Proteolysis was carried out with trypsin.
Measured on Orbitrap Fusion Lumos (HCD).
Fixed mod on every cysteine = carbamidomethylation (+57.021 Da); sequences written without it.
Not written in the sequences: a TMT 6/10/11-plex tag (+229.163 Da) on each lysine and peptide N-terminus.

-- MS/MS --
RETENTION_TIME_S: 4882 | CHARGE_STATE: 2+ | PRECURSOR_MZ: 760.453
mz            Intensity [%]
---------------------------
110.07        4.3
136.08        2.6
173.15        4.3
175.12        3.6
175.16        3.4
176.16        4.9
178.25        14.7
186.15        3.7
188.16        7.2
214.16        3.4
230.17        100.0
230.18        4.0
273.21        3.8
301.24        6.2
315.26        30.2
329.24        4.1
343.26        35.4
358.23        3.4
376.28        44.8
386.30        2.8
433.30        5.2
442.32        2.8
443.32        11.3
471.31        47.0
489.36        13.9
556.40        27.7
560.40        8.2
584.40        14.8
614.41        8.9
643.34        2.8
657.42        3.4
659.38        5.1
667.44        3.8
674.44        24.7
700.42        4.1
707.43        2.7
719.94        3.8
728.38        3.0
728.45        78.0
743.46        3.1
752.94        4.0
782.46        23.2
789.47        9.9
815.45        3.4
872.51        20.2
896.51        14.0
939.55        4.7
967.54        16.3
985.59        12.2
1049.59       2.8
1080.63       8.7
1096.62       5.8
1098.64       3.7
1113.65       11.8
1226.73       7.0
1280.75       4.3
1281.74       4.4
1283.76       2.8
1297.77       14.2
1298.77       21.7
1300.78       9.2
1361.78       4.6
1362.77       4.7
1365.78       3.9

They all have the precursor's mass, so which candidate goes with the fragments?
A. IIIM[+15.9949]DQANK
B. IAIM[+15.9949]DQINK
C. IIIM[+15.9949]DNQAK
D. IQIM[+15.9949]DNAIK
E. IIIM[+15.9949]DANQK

D - IQIM[+15.9949]DNAIK. b and y ions that find a matching peak: 2 for A, 2 for B, 2 for C, 9 for D and 2 for E.

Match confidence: 99%
Peak assignments: 230.17 -> cleaved tag; 315.26 -> a1; 343.26 -> b1; 376.28 -> y1; 443.32 -> a2; 471.31 -> b2; 489.36 -> y2; 556.40 -> a3; 560.40 -> y3; 584.40 -> b3; 657.42 -> y4-NH3; 667.44 -> b4-CH4SO; 674.44 -> y4; 728.45 -> precursor-CH4SO²⁺; 782.46 -> b5-CH4SO; 789.47 -> y5; 872.51 -> y6-CH4SO; 896.51 -> b6-CH4SO; 967.54 -> b7-CH4SO; 985.59 -> y7-CH4SO; 1049.59 -> y7; 1080.63 -> b8-CH4SO; 1113.65 -> y8-CH4SO